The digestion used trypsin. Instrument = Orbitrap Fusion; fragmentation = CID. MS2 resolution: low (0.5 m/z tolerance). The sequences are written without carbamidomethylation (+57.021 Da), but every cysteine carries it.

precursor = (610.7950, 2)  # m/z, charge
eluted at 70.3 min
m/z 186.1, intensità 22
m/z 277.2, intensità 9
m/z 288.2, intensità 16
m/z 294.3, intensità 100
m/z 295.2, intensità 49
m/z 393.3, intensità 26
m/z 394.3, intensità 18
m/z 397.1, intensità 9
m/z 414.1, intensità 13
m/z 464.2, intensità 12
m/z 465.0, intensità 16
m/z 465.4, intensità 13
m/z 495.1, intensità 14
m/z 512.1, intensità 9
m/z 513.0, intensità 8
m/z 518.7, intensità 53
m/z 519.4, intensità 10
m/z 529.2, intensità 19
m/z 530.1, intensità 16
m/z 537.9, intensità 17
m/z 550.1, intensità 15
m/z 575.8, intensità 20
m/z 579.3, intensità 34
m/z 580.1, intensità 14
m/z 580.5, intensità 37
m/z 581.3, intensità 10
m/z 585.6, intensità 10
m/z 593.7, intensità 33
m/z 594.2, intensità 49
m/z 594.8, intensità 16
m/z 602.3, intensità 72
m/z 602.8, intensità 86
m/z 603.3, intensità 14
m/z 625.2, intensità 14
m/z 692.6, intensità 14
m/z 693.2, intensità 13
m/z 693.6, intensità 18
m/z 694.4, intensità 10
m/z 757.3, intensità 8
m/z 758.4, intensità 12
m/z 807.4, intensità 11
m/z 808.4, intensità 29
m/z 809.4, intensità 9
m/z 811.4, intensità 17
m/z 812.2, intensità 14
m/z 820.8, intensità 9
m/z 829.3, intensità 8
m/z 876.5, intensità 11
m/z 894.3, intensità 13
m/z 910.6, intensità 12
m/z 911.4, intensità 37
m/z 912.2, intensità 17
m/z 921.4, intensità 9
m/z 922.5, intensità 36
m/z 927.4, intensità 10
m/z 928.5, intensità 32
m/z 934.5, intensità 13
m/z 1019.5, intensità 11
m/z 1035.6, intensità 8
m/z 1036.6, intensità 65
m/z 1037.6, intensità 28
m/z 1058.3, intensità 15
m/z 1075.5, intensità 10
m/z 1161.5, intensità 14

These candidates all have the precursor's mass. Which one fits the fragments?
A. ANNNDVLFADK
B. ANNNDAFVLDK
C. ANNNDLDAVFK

C. The matched b and y ions number 10 for A, 9 for B and 15 for C.

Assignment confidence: 0.99
Annotated peaks:
186.1  b2
277.2  y2-NH3
294.3  y2
393.3  y3
397.1  b4-NH3
414.1  b4
464.2  y4
512.1  b5-NH3
518.7  y9++
529.2  b5
579.3  y5
602.3  parent-H2O++
757.3  b7
807.4  y7
811.4  b8-NH3
921.4  y8
927.4  b9
1035.6  y9